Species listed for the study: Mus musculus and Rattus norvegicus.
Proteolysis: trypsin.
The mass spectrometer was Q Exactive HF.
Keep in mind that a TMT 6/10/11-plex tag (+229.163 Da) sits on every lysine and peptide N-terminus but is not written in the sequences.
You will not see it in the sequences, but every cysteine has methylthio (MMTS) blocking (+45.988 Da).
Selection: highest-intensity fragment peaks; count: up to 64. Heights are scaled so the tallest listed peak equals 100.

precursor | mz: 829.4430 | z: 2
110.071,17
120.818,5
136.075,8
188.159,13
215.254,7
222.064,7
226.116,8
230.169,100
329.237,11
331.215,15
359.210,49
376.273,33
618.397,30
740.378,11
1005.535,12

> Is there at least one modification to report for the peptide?
The answer is no.

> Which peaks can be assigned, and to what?
whole tag = 230.17, b1 = 359.21, y1 = 376.27, y3 = 618.40, a1 = 331.22, y7 = 1005.54, b4 = 740.38

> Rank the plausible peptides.
EFFSQGDLEK
Certainty: firm